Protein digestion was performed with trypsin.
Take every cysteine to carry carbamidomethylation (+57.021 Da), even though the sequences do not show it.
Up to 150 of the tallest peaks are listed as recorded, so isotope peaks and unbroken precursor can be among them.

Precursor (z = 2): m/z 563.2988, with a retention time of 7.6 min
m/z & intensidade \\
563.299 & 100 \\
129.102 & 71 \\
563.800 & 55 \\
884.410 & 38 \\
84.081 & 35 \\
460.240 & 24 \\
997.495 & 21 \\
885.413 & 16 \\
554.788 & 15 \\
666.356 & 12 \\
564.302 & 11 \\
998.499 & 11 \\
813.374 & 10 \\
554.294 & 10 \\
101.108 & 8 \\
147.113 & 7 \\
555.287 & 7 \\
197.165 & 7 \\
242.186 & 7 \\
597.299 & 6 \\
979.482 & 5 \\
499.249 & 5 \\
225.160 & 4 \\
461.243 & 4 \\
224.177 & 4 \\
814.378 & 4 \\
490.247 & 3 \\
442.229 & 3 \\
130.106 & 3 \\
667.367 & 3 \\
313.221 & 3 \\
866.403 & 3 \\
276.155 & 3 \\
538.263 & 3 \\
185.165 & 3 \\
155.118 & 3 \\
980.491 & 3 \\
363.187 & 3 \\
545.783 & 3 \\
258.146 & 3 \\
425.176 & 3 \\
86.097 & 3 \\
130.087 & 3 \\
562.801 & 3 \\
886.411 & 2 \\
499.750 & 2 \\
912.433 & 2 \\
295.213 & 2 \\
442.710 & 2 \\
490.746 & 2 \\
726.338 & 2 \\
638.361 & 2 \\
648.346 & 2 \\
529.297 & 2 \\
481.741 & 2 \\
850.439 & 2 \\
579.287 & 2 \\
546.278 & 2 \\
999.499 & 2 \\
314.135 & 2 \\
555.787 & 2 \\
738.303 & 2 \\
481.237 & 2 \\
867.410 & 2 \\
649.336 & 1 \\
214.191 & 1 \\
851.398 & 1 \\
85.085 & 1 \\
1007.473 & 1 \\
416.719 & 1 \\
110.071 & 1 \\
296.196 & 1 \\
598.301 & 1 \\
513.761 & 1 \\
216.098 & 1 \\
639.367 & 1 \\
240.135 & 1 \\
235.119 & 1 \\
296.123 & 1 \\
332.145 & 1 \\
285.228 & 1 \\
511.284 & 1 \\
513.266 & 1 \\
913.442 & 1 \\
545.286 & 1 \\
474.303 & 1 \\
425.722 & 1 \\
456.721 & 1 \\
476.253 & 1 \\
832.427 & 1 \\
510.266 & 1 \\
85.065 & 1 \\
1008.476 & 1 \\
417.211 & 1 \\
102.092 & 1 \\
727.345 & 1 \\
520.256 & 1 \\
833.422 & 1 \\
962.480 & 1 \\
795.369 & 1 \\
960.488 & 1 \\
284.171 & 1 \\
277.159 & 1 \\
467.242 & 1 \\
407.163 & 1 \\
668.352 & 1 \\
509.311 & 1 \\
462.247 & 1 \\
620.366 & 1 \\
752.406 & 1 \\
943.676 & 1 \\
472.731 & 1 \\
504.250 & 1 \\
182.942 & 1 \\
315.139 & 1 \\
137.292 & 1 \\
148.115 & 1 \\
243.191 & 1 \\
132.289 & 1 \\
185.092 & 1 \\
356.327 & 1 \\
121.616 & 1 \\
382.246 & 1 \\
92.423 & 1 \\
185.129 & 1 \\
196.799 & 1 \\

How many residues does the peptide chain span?
Residues: 10.

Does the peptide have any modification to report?
No.

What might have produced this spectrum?
KLASEHPSEK
Assignment confidence: 99%

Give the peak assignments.
  147.113 y1
  276.155 y2
  363.187 y3
  460.240 y4
  597.299 y5
  726.338 y6
  813.374 y7
  884.410 y8
  442.710 y8++
  997.495 y9
  499.249 y9++
  242.186 b2
  313.221 b3
  529.297 b5
  666.356 b6
  850.439 b8
  425.722 b8++
  979.482 b9
  490.247 b9++
  129.102 y1-H2O
  130.087 y1-NH3
  258.146 y2-H2O
  442.229 y4-H2O
  579.287 y5-H2O
  795.369 y7-H2O
  866.403 y8-H2O
  224.177 b2-H2O
  225.160 b2-NH3
  295.213 b3-H2O
  296.196 b3-NH3
  382.246 b4-H2O
  511.284 b5-H2O
  648.346 b6-H2O
  649.336 b6-NH3
  832.427 b8-H2O
  416.719 b8-H2O++
  417.211 b8-NH3++
  481.237 b9-H2O++
  101.108 a1
  214.191 a2
  285.228 a3
  638.361 a6
  554.294 prec-H2O++
  554.788 prec-NH3++
  563.299 prec++
  185.092 int PS
  185.129 int LA
  235.119 int HP
  296.123 int PSE-H2O
  314.135 int PSE
  425.176 int ASEH
  84.081 imm. K-NH3
  86.097 imm. L/I
  110.071 imm. H
  85.085 imm. K-NH3 M+1
  130.106 y1-H2O M+1
  148.115 y1 M+1
  243.191 b2 M+1
  277.159 y2 M+1
  315.139 int PSE M+1
  461.243 y4 M+1
  462.247 y4 M+2
  481.741 b9-H2O++ M+1
  490.746 b9++ M+1
  499.750 y9++ M+1
  555.287 prec-NH3++ M+1
  555.787 prec-NH3++ M+2
  563.800 prec++ M+1
  564.302 prec++ M+2
  598.301 y5 M+1
  639.367 a6 M+1
  727.345 y6 M+1
  814.378 y7 M+1
  833.422 b8-H2O M+1
  867.410 y8-H2O M+1
  885.413 y8 M+1
  886.411 y8 M+2
  980.491 b9 M+1
  998.499 y9 M+1
  999.499 y9 M+2

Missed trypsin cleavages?
Cleavage did not occur after K1; the total is 1.

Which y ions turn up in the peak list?
y1, y2, y3, y4, y5, y6, y7, y8 and y9.